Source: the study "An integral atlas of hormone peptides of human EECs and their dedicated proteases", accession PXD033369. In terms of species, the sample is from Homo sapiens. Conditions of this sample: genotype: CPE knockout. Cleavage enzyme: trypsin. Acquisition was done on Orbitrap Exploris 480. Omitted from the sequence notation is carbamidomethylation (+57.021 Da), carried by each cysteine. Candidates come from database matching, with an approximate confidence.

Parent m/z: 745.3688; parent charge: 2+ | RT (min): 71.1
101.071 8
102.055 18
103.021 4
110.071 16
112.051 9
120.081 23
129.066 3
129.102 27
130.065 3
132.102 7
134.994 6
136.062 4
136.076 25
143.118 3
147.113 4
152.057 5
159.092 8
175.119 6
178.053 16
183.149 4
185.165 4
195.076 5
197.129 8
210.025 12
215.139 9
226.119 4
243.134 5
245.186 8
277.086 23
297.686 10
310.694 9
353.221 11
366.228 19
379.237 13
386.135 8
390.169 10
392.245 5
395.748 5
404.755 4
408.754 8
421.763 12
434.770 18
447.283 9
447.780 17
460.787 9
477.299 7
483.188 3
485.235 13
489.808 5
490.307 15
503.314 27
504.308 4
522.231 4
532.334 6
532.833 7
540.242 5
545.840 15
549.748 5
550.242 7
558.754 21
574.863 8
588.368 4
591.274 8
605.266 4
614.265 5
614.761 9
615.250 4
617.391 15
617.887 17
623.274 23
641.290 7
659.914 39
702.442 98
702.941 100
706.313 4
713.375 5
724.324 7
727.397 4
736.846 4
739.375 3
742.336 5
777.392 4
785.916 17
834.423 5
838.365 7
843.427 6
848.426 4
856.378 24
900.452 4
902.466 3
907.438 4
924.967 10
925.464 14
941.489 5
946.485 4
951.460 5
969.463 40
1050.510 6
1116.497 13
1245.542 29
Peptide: DSHSLTTNIM(ox)EIL (very strong, 99%)
Share of listed intensity explained: 25%
Backbone bonds with an ion: 8 of 12
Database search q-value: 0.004
Specificity: one end was not made by the enzyme
Assigned peaks: 102.055 Imm-E | 110.071 Imm-H | 132.102 y1 | 245.186 y2 | 390.169 IM(ox)E internal | 485.235 b9++ | 522.231 b5-H2O | 540.242 b5 | 549.748 b10-H2O++ | 550.242 b10-NH3++ | 558.754 b10++ | 614.265 b11-H2O++ | 614.761 b11-NH3++ | 623.274 b11++ | 641.290 b6 | 724.324 b7-H2O | 736.846 prec-NH3++ | 742.336 b7 | 838.365 b8-H2O | 856.378 b8 | 951.460 b9-H2O | 969.463 b9 | 1116.497 b10 | 1245.542 b11